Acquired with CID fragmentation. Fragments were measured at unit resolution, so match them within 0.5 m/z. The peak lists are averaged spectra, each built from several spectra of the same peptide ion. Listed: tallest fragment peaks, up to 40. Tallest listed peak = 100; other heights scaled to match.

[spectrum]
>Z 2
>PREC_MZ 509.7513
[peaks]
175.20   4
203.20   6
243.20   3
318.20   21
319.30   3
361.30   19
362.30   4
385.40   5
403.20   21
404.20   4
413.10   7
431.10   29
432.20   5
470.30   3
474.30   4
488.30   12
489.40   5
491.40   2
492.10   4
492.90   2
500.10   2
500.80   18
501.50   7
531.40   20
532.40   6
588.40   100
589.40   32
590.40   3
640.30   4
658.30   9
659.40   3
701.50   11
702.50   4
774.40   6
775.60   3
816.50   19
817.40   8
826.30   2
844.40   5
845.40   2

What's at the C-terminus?
That is arginine (R).

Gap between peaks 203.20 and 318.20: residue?
Measured gap 115.00 versus residue mass 115.03: a match to aspartate (D).

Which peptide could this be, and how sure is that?
  SDDIGGLWR: confident, 99%

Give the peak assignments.
203.20 b2; 318.20 b3; 361.30 y2; 362.30 y2 13C; 403.20 a4; 470.30 b5-H2O; 474.30 y3; 488.30 b5; 489.40 b5 13C; 500.80 precursor-H2O++; 531.40 y4; 532.40 y4 13C; 588.40 y5; 589.40 y5 13C; 640.30 b7-H2O; 658.30 b7; 659.40 b7 13C; 701.50 y6; 702.50 y6 13C; 816.50 y7; 817.40 y7 13C; 844.40 b8; 845.40 b8 13C

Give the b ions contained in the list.
b2, b3, b5, b7 and b8.

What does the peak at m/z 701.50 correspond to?
m/z 701.50 = y6; the last 6 residues (IGGLWR), charge 1+.

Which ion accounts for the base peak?
m/z 588.40 is labelled y5, which refers to the last 5 residues (GGLWR), charge 1+.